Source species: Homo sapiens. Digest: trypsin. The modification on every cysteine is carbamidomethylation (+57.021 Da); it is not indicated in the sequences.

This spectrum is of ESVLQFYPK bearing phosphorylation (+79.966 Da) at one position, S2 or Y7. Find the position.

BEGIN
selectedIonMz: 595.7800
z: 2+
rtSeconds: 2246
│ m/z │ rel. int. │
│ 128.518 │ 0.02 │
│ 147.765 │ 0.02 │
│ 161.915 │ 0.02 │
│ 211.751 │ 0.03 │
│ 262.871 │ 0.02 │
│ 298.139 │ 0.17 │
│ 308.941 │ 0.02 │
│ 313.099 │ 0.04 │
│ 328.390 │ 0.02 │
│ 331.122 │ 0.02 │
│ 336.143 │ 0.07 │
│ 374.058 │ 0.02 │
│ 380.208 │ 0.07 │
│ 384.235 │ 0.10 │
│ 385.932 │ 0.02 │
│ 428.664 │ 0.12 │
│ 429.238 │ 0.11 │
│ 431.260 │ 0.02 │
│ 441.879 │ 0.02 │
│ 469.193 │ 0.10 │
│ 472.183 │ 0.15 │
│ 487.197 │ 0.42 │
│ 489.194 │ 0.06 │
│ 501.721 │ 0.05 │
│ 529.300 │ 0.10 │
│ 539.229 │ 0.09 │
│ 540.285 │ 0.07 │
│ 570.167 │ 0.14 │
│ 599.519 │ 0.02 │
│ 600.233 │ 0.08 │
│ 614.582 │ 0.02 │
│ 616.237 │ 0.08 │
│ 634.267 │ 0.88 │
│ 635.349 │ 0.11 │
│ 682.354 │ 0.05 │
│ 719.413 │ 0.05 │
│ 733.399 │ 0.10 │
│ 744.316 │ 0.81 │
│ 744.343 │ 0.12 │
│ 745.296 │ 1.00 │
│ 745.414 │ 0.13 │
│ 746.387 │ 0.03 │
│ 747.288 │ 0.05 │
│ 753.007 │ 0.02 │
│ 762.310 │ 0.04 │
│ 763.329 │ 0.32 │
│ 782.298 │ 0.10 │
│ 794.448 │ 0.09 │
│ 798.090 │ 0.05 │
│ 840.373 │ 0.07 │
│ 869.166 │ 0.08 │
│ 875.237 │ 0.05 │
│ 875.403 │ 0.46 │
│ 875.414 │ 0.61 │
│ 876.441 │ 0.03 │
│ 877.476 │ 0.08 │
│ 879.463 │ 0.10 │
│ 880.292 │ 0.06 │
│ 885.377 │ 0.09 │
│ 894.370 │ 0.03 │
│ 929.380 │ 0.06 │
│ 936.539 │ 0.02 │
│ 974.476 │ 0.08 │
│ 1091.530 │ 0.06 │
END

The site that agrees with y3 at 487.197, y4 at 634.267 and y6 at 875.403 is Y7 and not S2. Modified at Y7: ESVLQFY[Phospho]PK.

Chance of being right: 0.99
Fragment annotation:
298.139	b3-H2O
429.238	b4
487.197	y3
634.267	y4
745.296	y5-NH3
762.310	y5
875.403	y6
929.380	b7-H2O
974.476	y7